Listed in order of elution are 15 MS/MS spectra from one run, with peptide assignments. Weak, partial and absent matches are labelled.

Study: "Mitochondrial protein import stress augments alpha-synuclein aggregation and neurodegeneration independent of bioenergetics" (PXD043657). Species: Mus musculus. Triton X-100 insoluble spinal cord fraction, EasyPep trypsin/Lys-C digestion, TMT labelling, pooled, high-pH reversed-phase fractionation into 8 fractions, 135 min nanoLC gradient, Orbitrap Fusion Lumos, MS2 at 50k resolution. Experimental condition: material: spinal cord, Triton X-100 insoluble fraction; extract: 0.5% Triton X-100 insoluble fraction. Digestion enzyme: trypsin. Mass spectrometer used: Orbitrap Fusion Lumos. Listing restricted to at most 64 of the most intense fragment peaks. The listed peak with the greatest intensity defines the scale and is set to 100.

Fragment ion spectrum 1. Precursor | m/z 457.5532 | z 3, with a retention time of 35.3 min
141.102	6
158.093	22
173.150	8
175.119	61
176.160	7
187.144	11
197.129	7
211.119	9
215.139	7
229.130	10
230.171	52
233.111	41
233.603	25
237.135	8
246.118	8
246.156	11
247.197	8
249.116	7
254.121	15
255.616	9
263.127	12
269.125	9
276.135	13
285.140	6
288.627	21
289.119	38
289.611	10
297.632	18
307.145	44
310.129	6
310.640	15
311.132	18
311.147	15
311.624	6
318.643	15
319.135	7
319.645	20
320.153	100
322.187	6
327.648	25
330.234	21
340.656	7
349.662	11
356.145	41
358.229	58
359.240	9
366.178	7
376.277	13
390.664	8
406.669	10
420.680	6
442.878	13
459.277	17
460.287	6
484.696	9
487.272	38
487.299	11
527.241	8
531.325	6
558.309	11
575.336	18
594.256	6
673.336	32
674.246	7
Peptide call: no reliable match
Neutral mass: 1369.638 Da

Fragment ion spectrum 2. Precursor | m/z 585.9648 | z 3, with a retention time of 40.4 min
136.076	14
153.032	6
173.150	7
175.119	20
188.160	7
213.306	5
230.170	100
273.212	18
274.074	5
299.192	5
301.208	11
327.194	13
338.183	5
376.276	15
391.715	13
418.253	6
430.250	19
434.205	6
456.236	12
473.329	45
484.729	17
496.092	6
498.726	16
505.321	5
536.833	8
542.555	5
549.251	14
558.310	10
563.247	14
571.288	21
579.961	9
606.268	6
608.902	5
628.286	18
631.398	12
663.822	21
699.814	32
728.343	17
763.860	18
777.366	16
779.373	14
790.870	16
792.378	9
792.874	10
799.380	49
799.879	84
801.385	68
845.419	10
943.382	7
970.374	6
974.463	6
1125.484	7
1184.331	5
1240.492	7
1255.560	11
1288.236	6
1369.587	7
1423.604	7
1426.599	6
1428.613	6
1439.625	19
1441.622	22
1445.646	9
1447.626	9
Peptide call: (+229.16)-AEGAGTEEEGTPK(+229.16) plus a sodium ion in place of a proton (+21.982 Da), site not determined
Probability correct: 90%
Neutral mass: 1754.873 Da
Annotated peaks: 230.170 whole tag | 473.329 y2 | 663.822 y11²⁺ | 430.250 b2 | 273.212 a1 | 728.343 y12²⁺ | 376.276 y1 | 391.715 y5²⁺ | 631.398 y4 | 456.236 y6²⁺ | 301.208 b1 | 845.419 b7 | 558.310 b4 | 579.961 p-H2O³⁺ | 1125.484 b9 | 974.463 b8

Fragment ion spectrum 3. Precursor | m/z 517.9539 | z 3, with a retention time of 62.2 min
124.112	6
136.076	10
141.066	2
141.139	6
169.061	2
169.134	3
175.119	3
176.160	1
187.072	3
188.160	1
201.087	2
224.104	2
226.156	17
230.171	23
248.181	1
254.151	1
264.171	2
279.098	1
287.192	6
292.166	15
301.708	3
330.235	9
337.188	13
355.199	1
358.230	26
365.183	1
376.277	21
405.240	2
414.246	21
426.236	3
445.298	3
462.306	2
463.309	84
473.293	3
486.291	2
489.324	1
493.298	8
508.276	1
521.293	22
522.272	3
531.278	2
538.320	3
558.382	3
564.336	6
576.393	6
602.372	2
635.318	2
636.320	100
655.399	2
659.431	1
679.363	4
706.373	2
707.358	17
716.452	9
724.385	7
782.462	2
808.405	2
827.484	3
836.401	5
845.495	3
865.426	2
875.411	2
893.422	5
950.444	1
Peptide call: (+229.16)-GAYDAQ(-17.03)GTLSK(+229.16)
Probability correct: 75%
Neutral mass: 1550.840 Da
Annotated peaks: 636.320 b4 | 463.309 y2 | 358.230 b2 | 230.171 whole tag | 521.293 b3 | 376.277 y1 | 414.246 y6-H2O²⁺ | 707.358 b5 | 136.076 imm(Y) | 716.452 y5-H2O | 330.235 a2 | 493.298 a3 | 287.192 b1 | 576.393 y3 | 679.363 a5 | 827.484 y6-H2O | 845.495 y6 | 445.298 y2-H2O | 187.072 int. DA | 558.382 y3-H2O | 169.061 int. Q(-17.03)G | 141.066 int. Q(-17.03)G-CO | 875.411 b7 | 659.431 y4-H2O | 279.098 int. YD

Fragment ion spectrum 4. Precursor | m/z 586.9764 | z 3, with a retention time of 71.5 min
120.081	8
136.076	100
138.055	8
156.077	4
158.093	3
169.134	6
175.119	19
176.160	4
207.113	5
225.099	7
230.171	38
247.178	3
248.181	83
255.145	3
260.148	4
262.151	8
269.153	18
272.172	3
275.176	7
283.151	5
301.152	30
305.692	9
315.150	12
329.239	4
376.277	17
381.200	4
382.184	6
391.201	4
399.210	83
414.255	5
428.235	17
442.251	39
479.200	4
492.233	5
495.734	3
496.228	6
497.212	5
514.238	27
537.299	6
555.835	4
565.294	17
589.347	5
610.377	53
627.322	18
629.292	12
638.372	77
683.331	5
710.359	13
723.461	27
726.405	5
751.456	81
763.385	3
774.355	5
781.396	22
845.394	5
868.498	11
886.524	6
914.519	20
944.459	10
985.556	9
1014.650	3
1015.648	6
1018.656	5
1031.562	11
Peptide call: (+229.16)-Q(-17.03)TPVLYAM(+15.99)LDHSR
Probability correct: 75%
Neutral mass: 1757.907 Da
Annotated peaks: 136.076 imm(Y) | 399.210 y3 | 751.456 b5 | 638.372 b4 | 610.377 a4 | 442.251 b2 | 230.171 whole tag | 514.238 y4 | 723.461 a5 | 781.396 y7-CH4SO | 914.519 b6 | 175.119 y1 | 627.322 y5 | 710.359 y6-CH4SO | 944.459 y8-CH4SO | 985.556 b7 | 262.151 y2 | 225.099 int. HS | 886.524 a6 | 382.184 y3-NH3 | 496.228 y4-H2O | 845.394 y7 | 414.255 a2 | 774.355 y6 | 497.212 y4-NH3 | 381.200 y3-H2O | 158.093 y1-NH3

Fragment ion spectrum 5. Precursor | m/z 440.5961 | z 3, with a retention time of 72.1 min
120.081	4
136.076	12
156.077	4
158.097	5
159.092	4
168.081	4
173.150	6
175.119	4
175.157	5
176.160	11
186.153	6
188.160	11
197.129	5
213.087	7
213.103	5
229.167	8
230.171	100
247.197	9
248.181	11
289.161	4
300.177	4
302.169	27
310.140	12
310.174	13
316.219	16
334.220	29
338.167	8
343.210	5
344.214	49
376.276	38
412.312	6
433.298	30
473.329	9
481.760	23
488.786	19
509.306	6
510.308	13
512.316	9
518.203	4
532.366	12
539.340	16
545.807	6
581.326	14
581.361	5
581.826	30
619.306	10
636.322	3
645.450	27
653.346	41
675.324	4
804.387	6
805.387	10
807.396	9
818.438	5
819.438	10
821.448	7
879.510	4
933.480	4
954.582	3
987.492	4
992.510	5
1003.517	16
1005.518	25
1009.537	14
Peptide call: (+229.16)-NPPDIVGK(+229.16), carrying a sodium ion in place of a proton (+21.982 Da) at an undetermined site
Probability correct: 90%
Neutral mass: 1318.766 Da
Annotated peaks: 230.171 whole tag | 344.214 b1 | 376.276 y1 | 433.298 y2 | 645.450 y4 | 488.786 y7²⁺ | 316.219 a1 | 532.366 y3 | 879.510 y6 | 675.324 b4

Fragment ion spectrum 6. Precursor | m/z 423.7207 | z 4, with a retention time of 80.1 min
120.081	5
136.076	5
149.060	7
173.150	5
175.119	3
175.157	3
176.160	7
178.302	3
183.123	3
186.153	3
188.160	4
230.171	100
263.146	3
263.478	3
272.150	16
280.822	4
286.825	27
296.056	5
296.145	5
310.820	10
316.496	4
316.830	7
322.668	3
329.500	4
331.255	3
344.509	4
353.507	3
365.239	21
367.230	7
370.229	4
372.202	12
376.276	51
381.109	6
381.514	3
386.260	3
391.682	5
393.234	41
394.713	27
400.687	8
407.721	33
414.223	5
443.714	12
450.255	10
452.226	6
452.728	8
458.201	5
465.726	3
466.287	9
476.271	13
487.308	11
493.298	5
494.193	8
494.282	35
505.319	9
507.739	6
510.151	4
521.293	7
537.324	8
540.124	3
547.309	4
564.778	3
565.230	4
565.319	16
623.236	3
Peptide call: (+229.16)-YTALVDQEEK(+229.16), carrying a calcium ion in place of two protons (+37.947 Da) at an undetermined site
Probability correct: 90%
Neutral mass: 1690.854 Da
Annotated peaks: 230.171 whole tag | 376.276 y1 | 393.234 b1 | 494.282 b2 | 365.239 a1 | 565.319 b3 | 476.271 b2-H2O | 487.308 y2-H2O | 466.287 a2 | 505.319 y2 | 537.324 a3 | 400.687 y4²⁺ | 507.739 y6²⁺ | 458.201 y5²⁺ | 136.076 imm(Y) | 391.682 y4-H2O²⁺ | 510.151 int. VDQE(+37.95) | 547.309 b3-H2O | 540.124 int. DQE(+37.95)E

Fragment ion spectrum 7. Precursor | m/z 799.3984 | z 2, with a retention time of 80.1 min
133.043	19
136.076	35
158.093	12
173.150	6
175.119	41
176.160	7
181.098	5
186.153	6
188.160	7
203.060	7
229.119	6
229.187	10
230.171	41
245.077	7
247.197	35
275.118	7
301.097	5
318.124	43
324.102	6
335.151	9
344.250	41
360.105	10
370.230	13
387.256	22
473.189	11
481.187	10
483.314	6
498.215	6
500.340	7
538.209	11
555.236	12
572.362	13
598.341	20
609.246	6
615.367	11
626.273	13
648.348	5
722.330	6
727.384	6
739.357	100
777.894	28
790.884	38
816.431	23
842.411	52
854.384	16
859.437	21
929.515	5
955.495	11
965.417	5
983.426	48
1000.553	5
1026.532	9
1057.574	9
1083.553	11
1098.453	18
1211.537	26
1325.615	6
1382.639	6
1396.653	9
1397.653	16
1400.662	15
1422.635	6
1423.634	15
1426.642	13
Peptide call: (+229.16)-R(+0.98)LDEDLAGYC(+57.02)R
Probability correct: 90%
Neutral mass: 1596.782 Da
Order not shown by the fragments: none
Annotated peaks: 739.357 y6 | 842.411 b5-NH3 | 983.426 y8 | 318.124 y2-NH3 | 230.171 whole tag | 175.119 y1 | 790.884 p-NH3²⁺ | 136.076 imm(Y) | 1211.537 y10 | 387.256 b1 | 859.437 b5 | 598.341 b3-NH3 | 133.043 imm(C(cam)) | 1098.453 y9 | 854.384 y7 | 626.273 y5 | 158.093 y1-NH3 | 555.236 y4 | 1083.553 b8-NH3 | 538.209 y4-NH3 | 473.189 int. LDED | 615.367 b3 | 955.495 b6-NH3 | 360.105 int. DED | 481.187 y3-NH3 | 335.151 y2 | 1026.532 b7-NH3 | 245.077 int. DE | 500.340 b2 | 498.215 y3 | 324.102 int. YC(+57.02) | 229.119 int. LD | 722.330 y6-NH3 | 483.314 b2-NH3 | 727.384 b4-NH3 | 609.246 y5-NH3 | 965.417 y8-H2O

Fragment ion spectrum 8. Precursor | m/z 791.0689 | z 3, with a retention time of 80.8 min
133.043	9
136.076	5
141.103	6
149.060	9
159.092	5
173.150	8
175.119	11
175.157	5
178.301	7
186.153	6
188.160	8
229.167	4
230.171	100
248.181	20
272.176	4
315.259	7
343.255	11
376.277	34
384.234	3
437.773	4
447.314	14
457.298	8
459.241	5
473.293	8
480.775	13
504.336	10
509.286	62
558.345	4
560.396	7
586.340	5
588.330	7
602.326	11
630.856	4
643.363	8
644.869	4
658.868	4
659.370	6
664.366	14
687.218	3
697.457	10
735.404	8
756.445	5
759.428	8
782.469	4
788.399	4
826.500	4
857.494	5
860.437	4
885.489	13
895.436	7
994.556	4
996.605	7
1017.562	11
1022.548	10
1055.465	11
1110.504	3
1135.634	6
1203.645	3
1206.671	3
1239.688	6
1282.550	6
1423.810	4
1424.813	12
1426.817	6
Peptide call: (+229.16)-K(+229.16)E(+57.02)EDWIC(+57.02)C(+57.02)AC(+57.02)QK(+229.16)
Probability correct: 30%
Other contenders: (+229.16)-K(+229.16)EE(+57.02)DWIC(+57.02)C(+57.02)AC(+57.02)QK(+229.16) (30%); (+229.16)-K(+229.16)EED(+57.02)WIC(+57.02)C(+57.02)AC(+57.02)QK(+229.16) (15%)
Neutral mass: 2370.185 Da
Annotated peaks for the first candidate: 230.171 whole tag | 509.286 b4²⁺ | 376.277 y1 | 664.366 y3 | 1017.562 b4 | 1055.465 y6 | 602.326 b5²⁺ | 504.336 y2 | 133.043 imm(C(cam)) | 735.404 y4 | 895.436 y5 | 659.370 b6²⁺+i | 159.092 imm(W) | 658.868 b6²⁺ | 1203.645 b5

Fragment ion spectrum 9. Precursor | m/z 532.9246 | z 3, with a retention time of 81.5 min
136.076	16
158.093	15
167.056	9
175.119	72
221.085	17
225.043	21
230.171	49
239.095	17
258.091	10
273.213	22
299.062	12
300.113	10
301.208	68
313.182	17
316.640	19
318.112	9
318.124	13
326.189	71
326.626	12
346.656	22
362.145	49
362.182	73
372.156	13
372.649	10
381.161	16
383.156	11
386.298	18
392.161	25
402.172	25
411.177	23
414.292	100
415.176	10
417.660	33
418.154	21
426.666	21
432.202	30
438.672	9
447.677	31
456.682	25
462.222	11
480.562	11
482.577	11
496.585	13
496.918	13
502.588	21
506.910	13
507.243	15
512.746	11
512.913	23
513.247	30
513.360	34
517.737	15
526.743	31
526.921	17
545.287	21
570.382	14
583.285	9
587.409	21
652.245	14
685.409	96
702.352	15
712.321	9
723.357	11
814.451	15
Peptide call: unidentified
Neutral mass: 1595.752 Da

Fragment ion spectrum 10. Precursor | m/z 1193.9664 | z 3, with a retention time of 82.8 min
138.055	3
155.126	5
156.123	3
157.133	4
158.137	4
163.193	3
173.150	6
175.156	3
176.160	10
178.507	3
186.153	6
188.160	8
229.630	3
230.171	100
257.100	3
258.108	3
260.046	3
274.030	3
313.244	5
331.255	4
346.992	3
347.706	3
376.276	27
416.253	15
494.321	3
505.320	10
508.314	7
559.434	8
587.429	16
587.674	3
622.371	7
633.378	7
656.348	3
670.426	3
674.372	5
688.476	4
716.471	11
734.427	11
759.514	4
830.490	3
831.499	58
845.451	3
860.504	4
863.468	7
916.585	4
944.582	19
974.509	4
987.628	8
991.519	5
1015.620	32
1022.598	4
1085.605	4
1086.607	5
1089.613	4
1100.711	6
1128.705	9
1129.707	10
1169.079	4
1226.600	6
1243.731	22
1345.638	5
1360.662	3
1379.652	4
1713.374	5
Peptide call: (+229.16)-K(+229.16)EDIAIN(+0.98)GEVEGK(+229.16)EEEEQETQEK(+229.16) picked at isotope +1
Probability correct: 90%
Neutral mass: 3578.877 Da (M+1 peak)
Order not shown by the fragments: G8-E17
Annotated peaks: 230.171 whole tag | 831.499 b3 | 1015.620 b5 | 376.276 y1 | 1243.731 b7 | 944.582 b4 | 587.429 b1 | 416.253 b3²⁺ | 734.427 y4 | 716.471 b2 | 1129.707 b6+i | 505.320 y2 | 1128.705 b6 | 987.628 a5 | 559.434 a1 | 863.468 y5 | 622.371 b7²⁺ | 508.314 b5²⁺ | 633.378 y3 | 1100.711 a6 | 991.519 y6 | 974.509 y6-NH3 | 916.585 a4 | 688.476 a2 | 845.451 y5-H2O | 258.108 int. EQ

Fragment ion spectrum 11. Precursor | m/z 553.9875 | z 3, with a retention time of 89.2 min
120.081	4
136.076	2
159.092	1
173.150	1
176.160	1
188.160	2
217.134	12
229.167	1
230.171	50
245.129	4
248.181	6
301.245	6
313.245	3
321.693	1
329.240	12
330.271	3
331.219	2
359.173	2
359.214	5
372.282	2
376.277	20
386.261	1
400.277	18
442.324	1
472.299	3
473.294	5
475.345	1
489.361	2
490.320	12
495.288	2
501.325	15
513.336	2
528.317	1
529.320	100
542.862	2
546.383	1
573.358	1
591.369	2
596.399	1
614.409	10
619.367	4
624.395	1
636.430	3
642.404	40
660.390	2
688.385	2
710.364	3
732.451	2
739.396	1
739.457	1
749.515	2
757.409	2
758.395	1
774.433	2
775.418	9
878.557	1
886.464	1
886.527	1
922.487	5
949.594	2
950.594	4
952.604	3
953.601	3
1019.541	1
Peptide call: (+229.16)-VAEIPFNS(-18.01)TNK(+229.16)
Probability correct: 80%
Other contenders: (+229.16)-VAEIPFNST(-18.01)NK(+229.16) (10%)
Neutral mass: 1658.941 Da
Annotated peaks for the first candidate: 529.320 b3 | 230.171 whole tag | 642.404 b4 | 376.277 y1 | 400.277 b2 | 501.325 a3 | 217.134 int. PF-CO | 329.240 b1 | 490.320 y2 | 614.409 a4 | 301.245 a1 | 473.294 y2-NH3 | 120.081 imm(F) | 245.129 int. PF | 774.433 y5 | 359.173 int. PFN | 591.369 y3 | 372.282 a2 | 660.390 y4 | 757.409 y5-NH3 | 321.693 y4-H2O²⁺ | 886.527 b6 | 573.358 y3-H2O | 624.395 b4-H2O | 739.457 b5

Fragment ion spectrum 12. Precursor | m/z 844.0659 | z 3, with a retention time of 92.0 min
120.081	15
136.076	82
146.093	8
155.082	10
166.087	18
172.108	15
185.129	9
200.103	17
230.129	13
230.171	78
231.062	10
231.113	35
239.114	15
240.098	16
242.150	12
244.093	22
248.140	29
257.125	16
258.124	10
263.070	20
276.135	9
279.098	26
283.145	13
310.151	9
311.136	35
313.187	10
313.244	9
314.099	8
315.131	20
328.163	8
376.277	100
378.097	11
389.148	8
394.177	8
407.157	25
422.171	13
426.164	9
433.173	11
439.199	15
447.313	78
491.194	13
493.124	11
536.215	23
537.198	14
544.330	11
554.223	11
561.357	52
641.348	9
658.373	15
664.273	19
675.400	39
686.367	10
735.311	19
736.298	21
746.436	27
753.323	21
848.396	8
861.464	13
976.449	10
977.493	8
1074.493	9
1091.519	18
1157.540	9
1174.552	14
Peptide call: QFYDQALQQAVM(+15.99)DDDANNAK(+229.16)
Probability correct: 99%
Neutral mass: 2529.176 Da
Order not shown by the fragments: Q1-F2, Q5-A6, L7-M12
Annotated peaks: 376.277 y1 | 136.076 imm(Y) | 230.171 whole tag | 447.313 y2 | 561.357 y3 | 675.400 y4 | 248.140 a2 | 746.436 y5 | 279.098 int. YD | 407.157 int. YDQ | 536.215 b4-H2O | 244.093 int. DQ | 753.323 b6 | 736.298 b6-NH3 | 315.131 int. DQA | 263.070 int. M(+15.99)D | 735.311 b6-H2O | 664.273 b5-H2O | 1091.519 y8 | 200.103 int. QA | 257.125 int. QQ | 658.373 y4-NH3 | 439.199 b3 | 120.081 imm(F) | 172.108 int. QA-CO | 1174.552 y9-CH4SO | 537.198 b4-NH3 | 861.464 y6 | 422.171 b3-NH3 | 242.150 int. LQ | 544.330 y3-NH3 | 433.173 int. AVM(+15.99)D | 493.124 int. M(+15.99)DDD | 378.097 int. M(+15.99)DD | 554.223 b4 | 258.124 b2-H2O | 313.187 int. QAL | 231.062 int. DD | 976.449 b8-H2O | 276.135 b2 | 1074.493 y8-NH3 | 185.129 int. AL | 426.164 int. FYD | 848.396 b7-H2O | 328.163 int. QQA

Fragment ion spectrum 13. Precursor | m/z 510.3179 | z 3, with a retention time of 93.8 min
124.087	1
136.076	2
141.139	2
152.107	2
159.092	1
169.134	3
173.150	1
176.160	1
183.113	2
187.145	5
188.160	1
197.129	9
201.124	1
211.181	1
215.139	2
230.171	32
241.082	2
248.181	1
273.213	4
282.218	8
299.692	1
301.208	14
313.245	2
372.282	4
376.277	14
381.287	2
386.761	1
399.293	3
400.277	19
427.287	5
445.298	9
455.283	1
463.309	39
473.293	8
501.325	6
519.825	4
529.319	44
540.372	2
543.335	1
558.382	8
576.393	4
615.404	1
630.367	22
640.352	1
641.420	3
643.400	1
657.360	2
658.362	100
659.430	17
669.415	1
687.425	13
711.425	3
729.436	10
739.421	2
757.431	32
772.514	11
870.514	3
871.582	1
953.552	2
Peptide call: (+229.16)-AVEEVIT(-18.01)ISK(+229.16)
Probability correct: 75%
Other contenders: (+229.16)-AVEEVITIS(-18.01)K(+229.16) (15%)
Neutral mass: 1527.932 Da
Annotated peaks for the first candidate: 658.362 b4 | 529.319 b3 | 463.309 y2 | 230.171 whole tag | 757.431 b5 | 630.367 a4 | 400.277 b2 | 659.430 y4 | 376.277 y1 | 301.208 b1 | 772.514 y5 | 729.436 a5 | 197.129 int. IT(-18.01) | 445.298 y2-H2O | 558.382 y3-H2O | 501.325 a3 | 427.287 y6-H2O²⁺ | 576.393 y3 | 372.282 a2 | 273.213 a1 | 870.514 b6 | 641.420 y4-H2O | 169.134 int. IT(-18.01)-CO | 739.421 b5-H2O | 953.552 b7 | 183.113 int. IS-H2O | 871.582 y6 | 640.352 b4-H2O | 201.124 int. IS | 386.761 y5²⁺

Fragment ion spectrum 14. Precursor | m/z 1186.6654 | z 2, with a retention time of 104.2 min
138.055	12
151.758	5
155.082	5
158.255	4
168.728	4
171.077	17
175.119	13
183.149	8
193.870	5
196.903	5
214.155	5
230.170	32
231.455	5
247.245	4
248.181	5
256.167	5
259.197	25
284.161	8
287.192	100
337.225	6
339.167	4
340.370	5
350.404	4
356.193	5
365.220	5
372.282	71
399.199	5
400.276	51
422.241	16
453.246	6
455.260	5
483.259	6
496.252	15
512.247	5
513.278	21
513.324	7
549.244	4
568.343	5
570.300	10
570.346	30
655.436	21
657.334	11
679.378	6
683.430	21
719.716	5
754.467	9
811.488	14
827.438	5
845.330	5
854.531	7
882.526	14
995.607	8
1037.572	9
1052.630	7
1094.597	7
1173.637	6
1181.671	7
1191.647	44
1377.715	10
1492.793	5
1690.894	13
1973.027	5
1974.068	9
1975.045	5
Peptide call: (+229.16)-GLP(+15.99)GIAGALGEPGPLGISGPP(+15.99)GAR
Probability correct: 75%
Neutral mass: 2371.316 Da
Annotated peaks: 287.192 b1 | 372.282 a2 | 400.276 b2 | 1191.647 y13 | 230.170 whole tag | 570.346 b4 | 259.197 a1 | 655.436 a5 | 513.278 y5 | 683.430 b5 | 171.077 int. P(+15.99)G | 422.241 int. PGPLG | 496.252 y5-NH3 | 811.488 b7 | 882.526 b8 | 175.119 y1 | 657.334 y7 | 1377.715 y15 | 570.300 y6 | 754.467 b6 | 1037.572 y11 | 995.607 b9 | 284.161 int. LP(+15.99)G | 1094.597 y12 | 854.531 a8 | 1181.671 b11 | 513.324 b3 | 1052.630 b10 | 1173.637 y13-H2O | 483.259 int. P(+15.99)GIAGA | 399.199 y4-NH3 | 365.220 int. PGPL | 827.438 y9 | 155.082 int. PG | 339.167 int. PP(+15.99)GA

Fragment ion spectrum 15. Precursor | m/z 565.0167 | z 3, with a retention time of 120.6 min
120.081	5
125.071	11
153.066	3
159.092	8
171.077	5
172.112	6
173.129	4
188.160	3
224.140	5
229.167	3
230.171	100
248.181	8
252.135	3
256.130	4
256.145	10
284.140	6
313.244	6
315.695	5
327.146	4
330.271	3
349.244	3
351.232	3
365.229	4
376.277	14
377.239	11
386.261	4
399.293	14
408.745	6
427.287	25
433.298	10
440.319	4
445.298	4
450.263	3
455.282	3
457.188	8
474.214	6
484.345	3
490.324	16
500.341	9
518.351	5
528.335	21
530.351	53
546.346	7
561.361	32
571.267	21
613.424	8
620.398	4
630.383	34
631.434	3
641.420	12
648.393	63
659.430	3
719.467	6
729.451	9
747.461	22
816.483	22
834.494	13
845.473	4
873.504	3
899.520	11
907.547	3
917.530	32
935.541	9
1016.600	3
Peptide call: (+229.16)-FLASVSTVLTS(-18.01)K(+229.16)
Probability correct: 40%
Other contenders: (+229.16)-FIASVSTVLTS(-18.01)K(+229.16) (40%)
Neutral mass: 1692.028 Da
Annotated peaks for the first candidate: 230.171 whole tag | 648.393 b4 | 630.383 b4-H2O | 561.361 b3 | 917.530 b7-H2O | 427.287 y2-H2O | 816.483 b6-H2O | 747.461 b5 | 528.335 y3-H2O | 490.324 b2 | 376.277 y1 | 834.494 b6 | 641.420 y4-H2O | 377.239 b1 | 729.451 b5-H2O | 935.541 b7 | 546.346 y3 | 719.467 a5 | 171.077 int. TS(-18.01) | 120.081 imm(F) | 445.298 y2 | 620.398 a4 | 659.430 y4 | 1016.600 b8-H2O | 907.547 a7 | 349.244 a1 | 153.066 int. TS(-18.01)-H2O